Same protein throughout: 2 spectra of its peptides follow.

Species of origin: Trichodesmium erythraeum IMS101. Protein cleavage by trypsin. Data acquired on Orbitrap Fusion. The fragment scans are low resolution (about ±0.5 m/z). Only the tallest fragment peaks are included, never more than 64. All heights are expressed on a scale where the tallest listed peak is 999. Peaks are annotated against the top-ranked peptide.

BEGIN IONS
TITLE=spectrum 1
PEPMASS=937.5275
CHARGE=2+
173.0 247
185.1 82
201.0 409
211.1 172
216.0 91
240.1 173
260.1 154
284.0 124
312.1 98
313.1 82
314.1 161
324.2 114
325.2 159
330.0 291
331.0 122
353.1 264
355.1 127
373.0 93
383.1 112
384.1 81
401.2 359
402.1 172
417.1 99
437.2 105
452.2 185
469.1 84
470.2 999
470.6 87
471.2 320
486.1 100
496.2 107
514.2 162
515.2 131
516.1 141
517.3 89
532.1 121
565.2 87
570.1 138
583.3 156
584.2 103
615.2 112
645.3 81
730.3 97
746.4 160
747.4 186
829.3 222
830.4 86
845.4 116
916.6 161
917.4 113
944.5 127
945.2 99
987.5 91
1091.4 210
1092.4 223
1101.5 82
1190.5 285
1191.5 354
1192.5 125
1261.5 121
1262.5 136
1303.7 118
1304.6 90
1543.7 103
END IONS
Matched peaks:
173.0  a2+
201.0  b2+
260.1  y2+
312.1  b3-H2O+
330.0  b3+
355.1  y3-H2O+
383.1  b4-H2O+
401.2  b4+
452.2  y4-H2O+
470.2  y4+
486.1  a5+
496.2  b5-H2O+
514.2  b5+
583.3  y5+
746.4  y6+
845.4  y7+
916.6  y8+
917.4  y8+ isotope
987.5  y9+
1101.5  y10+
1261.5  y11+
Potential peptides:
* SLEALVC(cam)NAAVYLPLLK: 0.99

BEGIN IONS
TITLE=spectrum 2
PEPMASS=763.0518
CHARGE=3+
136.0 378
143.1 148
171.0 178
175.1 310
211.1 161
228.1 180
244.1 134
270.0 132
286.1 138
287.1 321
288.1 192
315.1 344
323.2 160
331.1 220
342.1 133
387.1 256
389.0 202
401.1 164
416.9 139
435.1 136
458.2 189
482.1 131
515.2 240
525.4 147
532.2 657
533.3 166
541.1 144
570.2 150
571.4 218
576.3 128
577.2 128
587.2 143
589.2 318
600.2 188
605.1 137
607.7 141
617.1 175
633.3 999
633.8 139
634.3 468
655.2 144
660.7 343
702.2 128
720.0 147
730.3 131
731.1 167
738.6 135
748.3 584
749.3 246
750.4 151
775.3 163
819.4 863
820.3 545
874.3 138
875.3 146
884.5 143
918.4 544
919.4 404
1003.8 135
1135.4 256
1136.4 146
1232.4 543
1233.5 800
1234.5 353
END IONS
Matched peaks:
136.0  Imm-Y
171.0  b2-H2O+
175.1  y1+
228.1  b3-H2O+
331.1  a4+
435.1  y3+
458.2  b5+
515.2  y4-NH3+
532.2  y4+
533.3  y4+ isotope
587.2  b6-H2O+
605.1  b6+ or b12++
617.1  y11++
633.3  y5+
730.3  y6-H2O+
748.3  y6+
749.3  y6+ isotope
819.4  y7+
820.3  y7+ isotope
874.3  b9-H2O+
918.4  y8+
919.4  y8+ isotope
1135.4  y10+
1136.4  y10+ isotope
1232.4  y11+
Potential peptides:
* STGIVFSSLYPGC(cam)VADTPLFR: 0.99

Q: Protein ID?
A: Protochlorophyllide reductase (Tery_0109, Q11A66).

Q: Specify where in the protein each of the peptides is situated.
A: SLEALVCNAAVYLPLLK (84-100), STGIVFSSLYPGCVADTPLFR (215-235).

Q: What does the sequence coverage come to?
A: 38 of 323 residues (12%).